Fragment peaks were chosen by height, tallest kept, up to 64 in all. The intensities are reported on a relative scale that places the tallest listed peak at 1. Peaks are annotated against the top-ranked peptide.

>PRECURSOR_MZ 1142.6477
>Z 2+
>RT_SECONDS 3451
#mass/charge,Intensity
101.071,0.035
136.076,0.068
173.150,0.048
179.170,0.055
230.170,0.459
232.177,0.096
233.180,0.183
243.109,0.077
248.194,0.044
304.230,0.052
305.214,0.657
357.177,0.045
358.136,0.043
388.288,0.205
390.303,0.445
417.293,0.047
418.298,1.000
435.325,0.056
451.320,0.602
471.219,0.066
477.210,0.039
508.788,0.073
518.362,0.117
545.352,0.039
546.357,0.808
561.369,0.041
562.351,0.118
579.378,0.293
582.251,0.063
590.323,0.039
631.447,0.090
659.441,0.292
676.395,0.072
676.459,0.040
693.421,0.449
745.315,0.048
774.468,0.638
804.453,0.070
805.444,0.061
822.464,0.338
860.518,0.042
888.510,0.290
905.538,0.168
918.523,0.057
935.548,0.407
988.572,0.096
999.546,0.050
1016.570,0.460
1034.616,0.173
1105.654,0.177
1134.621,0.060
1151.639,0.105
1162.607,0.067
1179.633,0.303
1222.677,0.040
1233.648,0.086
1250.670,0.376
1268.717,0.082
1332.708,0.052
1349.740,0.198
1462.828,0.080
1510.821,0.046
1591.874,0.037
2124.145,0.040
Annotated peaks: 101.071 -> immonium Q | 136.076 -> immonium Y | 243.109 -> NQ internal | 305.214 -> whole tag | 357.177 -> QLD internal | 358.136 -> DNQ internal | 390.303 -> a1 | 418.298 -> b1 | 451.320 -> y1 | 471.219 -> QLDN internal | 477.210 -> NQYA internal | 518.362 -> a2 | 546.357 -> b2 | 561.369 -> y2-H2O | 562.351 -> y2-NH3 | 579.378 -> y2 | 631.447 -> a3 | 659.441 -> b3 | 676.395 -> y3-NH3 | 693.421 -> y3 | 774.468 -> b4 | 804.453 -> y4-H2O | 805.444 -> y4-NH3 | 822.464 -> y4 | 860.518 -> a5 | 888.510 -> b5 | 918.523 -> y5-NH3 | 935.548 -> y5 | 988.572 -> a6 | 999.546 -> b6-NH3 | 1016.570 -> b6 | 1034.616 -> y6 | 1105.654 -> y7 | 1151.639 -> a7 | 1162.607 -> b7-NH3 | 1179.633 -> b7 | 1222.677 -> a8 | 1233.648 -> b8-NH3 | 1250.670 -> b8 | 1268.717 -> y8 | 1332.708 -> b9-NH3 | 1349.740 -> b9 | 1462.828 -> b10 | 1510.821 -> y10 | 1591.874 -> b11
Putative peptide: [TMTpro]-LQLDNQYAVLENQK[TMTpro]
Probability: 99%
Modifications: a TMTpro tag on the N-terminus and a TMTpro tag on K14
Molecular formula: C89[13C]14H168N22[15N]4O31
Error: +3.9 ppm
Intensity explained: 84%
Bond coverage: 13 of 13
Neutral mass: 2283.281 Da
Order taken from the database: none

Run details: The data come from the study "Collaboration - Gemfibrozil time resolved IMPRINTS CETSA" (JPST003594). The sample was sourced from Homo sapiens. Sample conditions: strain: PC3; fraction: 12. Digestion: trypsin. Mass spectrometer Q Exactive, fragmentation HCD.